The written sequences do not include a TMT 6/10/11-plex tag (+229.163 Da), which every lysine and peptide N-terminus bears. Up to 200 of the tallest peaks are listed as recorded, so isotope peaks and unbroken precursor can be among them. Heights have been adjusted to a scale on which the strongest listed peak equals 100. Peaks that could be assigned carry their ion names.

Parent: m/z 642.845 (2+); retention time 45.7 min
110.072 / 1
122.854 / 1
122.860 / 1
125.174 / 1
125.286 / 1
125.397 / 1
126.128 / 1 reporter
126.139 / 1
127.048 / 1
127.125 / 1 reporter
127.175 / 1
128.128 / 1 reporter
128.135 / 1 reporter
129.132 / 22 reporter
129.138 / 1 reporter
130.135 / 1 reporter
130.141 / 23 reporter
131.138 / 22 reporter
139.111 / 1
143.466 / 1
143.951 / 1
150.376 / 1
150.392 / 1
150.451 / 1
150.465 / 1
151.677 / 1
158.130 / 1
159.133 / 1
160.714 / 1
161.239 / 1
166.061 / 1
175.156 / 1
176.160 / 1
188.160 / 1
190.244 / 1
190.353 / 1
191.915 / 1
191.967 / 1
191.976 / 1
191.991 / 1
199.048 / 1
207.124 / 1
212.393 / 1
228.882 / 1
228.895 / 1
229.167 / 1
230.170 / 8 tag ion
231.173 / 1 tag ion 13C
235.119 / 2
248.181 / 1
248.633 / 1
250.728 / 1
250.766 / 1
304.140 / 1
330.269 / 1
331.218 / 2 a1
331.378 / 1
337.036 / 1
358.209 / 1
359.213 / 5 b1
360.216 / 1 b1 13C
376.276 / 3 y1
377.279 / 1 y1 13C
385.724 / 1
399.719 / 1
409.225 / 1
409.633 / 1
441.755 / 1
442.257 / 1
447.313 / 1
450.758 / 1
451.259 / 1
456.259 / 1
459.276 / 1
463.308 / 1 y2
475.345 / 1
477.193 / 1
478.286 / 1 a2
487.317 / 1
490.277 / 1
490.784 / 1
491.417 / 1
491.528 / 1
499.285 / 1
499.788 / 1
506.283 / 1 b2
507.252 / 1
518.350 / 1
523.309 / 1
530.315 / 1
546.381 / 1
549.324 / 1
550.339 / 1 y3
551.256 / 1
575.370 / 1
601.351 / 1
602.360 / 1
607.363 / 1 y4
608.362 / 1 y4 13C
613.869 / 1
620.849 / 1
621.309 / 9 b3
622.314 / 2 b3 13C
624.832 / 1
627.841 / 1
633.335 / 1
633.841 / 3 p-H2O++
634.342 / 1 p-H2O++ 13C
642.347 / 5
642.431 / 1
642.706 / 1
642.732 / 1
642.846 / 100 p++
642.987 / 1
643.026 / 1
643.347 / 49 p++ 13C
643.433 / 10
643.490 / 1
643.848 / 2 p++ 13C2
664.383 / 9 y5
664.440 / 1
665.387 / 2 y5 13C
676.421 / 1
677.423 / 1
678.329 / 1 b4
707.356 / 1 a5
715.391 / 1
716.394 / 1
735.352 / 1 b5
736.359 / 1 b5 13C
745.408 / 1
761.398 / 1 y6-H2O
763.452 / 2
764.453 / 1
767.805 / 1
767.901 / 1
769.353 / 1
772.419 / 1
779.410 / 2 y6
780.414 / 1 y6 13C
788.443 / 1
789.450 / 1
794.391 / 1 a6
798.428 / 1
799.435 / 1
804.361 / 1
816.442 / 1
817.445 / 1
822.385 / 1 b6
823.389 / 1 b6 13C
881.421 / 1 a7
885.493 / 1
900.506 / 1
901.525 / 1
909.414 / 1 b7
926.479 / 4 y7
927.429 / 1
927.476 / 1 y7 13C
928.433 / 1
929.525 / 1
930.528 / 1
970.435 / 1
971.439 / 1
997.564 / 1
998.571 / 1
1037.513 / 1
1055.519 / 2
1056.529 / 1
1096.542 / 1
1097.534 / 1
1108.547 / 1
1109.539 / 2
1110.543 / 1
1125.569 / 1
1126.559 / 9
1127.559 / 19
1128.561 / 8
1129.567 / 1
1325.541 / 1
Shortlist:
* EFDGGSSK [very high, 99%]
Modifications: only the fixed ones
Molecular formula: C50[13C]8H91N11[15N]2O19
Calculated mass: 1283.6763 Da
Source protein: Trigger factor (tig, A0AAP8LX14)
Protein positions: 178-185
Species: Lacticaseibacillus rhamnosus
Order taken from the database: none

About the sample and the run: Sample organism: Lacticaseibacillus rhamnosus. Digestion enzyme: trypsin. The technique used to fragment the peptides was HCD.